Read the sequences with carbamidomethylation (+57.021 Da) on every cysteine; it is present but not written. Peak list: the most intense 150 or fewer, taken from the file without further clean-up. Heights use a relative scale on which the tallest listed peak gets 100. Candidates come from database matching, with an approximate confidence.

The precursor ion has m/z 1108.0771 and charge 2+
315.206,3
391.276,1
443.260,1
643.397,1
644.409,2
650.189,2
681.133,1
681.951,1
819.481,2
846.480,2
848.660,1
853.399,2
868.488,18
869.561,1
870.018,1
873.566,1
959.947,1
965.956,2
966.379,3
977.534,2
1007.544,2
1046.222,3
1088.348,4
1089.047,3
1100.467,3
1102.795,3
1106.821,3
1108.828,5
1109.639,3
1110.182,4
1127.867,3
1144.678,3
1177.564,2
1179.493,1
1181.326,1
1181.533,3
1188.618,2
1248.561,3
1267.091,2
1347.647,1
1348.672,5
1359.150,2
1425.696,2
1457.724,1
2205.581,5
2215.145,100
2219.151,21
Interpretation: TTLLK(+86.04)MADCGGLPQISQPAK
Assignment confidence: uncertain
Interpreted peaks:
- 315.206: y3
- 443.260: y4
- 868.488: y8
- 643.397: b5
- 1177.564: b10
- 1347.647: b12
- 2215.145: precursor

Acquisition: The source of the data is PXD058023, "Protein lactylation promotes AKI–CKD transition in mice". Derived from Mus musculus. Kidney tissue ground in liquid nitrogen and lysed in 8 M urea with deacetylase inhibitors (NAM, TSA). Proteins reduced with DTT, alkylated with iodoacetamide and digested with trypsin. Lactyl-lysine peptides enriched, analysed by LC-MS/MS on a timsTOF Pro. Sample conditions: material: kidney. Proteins were cut into peptides with trypsin. The measurements were made on timsTOF Pro. The peak lists were processed by MaxQuant, which moves fragments of known charge to their 1+ m/z.